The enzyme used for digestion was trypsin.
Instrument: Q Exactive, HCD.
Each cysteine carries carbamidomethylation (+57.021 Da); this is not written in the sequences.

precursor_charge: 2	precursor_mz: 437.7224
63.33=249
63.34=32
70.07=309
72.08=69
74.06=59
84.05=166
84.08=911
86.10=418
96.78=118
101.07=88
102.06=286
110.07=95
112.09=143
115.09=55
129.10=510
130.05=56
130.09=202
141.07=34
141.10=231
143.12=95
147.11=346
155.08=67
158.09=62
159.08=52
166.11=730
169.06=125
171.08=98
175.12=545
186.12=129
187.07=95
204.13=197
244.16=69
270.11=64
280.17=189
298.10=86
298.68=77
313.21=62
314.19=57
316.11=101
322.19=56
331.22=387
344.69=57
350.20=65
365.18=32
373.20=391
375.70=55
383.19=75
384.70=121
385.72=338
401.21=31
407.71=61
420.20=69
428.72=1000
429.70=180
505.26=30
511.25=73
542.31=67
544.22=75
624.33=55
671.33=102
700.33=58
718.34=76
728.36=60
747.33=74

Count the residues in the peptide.
Peptide length = 7 residues.

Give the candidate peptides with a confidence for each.
EGEIDRR, 95%

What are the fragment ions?
84.05: immonium E-H2O; 86.10: immonium L/I; 102.06: a1+; 112.09: immonium R-NH3; 158.09: y1-NH3+; 159.08: a2+; 169.06: b2-H2O+; 175.12: y1+; 187.07: b2+; 280.17: y4++; 298.10: b3-H2O+; 313.21: y2-H2O+; 314.19: y2-NH3+; 316.11: b3+; 331.22: y2+; 344.69: y5++; 373.20: y6++; 428.72: parent-H2O++; 542.31: y4-NH3+; 544.22: b5+; 700.33: b6+